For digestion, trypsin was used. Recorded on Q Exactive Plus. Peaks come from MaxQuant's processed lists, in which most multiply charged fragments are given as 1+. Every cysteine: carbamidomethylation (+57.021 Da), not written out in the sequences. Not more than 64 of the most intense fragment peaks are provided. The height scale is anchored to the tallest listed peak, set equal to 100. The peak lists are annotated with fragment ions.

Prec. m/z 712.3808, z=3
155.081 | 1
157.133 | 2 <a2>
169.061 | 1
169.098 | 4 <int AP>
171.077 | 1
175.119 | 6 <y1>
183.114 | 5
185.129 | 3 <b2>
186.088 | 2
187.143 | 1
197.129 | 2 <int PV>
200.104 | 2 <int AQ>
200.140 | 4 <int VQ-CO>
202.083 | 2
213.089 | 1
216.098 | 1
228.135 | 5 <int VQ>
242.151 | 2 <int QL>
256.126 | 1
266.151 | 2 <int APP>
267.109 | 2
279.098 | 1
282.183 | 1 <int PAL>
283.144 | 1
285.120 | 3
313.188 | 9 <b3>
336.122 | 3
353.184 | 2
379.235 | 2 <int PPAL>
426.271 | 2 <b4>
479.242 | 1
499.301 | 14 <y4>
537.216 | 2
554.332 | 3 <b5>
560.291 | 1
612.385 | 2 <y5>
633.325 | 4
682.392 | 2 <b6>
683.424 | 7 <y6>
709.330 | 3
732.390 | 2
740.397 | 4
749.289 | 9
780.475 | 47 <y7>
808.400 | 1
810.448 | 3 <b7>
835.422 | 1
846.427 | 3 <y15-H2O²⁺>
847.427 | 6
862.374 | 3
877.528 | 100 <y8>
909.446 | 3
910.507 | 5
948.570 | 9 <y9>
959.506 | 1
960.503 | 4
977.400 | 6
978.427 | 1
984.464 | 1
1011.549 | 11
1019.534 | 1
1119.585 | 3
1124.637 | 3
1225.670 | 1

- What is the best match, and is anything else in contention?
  {"IAQLQQQM(ox)TEAPPALPVQR": "99%"}